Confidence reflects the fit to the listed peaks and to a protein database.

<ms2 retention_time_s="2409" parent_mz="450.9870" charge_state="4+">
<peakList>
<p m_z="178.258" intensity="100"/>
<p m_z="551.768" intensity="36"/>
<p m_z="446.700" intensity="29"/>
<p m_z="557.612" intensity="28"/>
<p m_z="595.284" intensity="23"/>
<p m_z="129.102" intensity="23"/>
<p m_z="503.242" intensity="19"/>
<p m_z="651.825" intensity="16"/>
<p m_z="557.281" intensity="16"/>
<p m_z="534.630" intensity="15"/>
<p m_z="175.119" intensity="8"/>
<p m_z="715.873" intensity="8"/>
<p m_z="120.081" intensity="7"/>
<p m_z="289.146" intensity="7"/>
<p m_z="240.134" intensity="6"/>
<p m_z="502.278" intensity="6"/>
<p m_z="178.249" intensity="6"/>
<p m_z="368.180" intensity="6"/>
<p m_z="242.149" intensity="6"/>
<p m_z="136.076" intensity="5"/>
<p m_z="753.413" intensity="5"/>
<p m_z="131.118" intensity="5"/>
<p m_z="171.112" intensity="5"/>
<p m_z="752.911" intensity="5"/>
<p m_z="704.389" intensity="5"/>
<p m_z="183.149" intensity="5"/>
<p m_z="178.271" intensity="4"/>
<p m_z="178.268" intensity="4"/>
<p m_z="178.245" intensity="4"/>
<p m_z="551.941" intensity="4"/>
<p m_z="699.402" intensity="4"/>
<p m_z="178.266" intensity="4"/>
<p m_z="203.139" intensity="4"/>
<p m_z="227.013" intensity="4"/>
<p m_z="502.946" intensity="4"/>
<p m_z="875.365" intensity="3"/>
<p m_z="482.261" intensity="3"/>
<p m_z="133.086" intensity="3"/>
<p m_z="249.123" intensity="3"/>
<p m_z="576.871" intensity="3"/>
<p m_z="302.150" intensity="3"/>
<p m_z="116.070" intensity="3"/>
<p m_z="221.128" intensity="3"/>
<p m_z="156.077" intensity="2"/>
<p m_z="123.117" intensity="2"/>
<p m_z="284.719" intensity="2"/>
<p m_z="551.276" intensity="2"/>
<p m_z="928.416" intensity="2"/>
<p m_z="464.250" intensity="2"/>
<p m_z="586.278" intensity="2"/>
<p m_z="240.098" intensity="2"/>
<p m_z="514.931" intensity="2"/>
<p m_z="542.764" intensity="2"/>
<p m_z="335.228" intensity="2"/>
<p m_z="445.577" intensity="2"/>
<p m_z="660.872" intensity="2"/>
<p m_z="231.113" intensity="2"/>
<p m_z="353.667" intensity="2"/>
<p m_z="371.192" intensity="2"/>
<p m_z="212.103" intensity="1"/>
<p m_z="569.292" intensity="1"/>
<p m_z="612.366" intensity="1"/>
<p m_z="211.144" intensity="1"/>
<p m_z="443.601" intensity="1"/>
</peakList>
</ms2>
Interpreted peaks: y(1) = 175.119, y(4)^2 = 289.146, y(5)^2 = 353.667, y(7)^2 = 446.700, y(8)^2 = 503.242, y(9)^2 = 551.768, y(9)^3 = 368.180, y(10)^2 = 595.284, y(11)^2 = 651.825, y(12)^2 = 715.873, b(2) = 242.149, b(3) = 371.192, b(5) = 612.366, b(6) = 699.402, y(7)-NH3 = 875.365, y(9)-H2O^2 = 542.764, y(10)-H2O^2 = 586.278, b(4)-NH3 = 482.261
Putative IDs:
1. LQEKLSPLGEEMRDR (high, 99%)
Modifications: none
Formula: C75H129N23O26S
Calculated mass: 1799.9200 Da
Precursor mass error: -0.6 ppm
Explained intensity: 35%
Backbone bonds with an ion: 10 of 14
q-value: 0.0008
Measured neutral mass: 1799.919 Da

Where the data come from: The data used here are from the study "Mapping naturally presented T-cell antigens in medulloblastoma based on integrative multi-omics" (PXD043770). Biological source: Homo sapiens. Sample details: material: brain tumor tissue; clinical group: medulloblastoma; extract: HLA class II immunoprecipitation (Tü39 and L243). Was there a digestion step? No, the peptides were measured without protease treatment. Spectra were acquired by HCD fragmentation; the instrument was Orbitrap Fusion Lumos.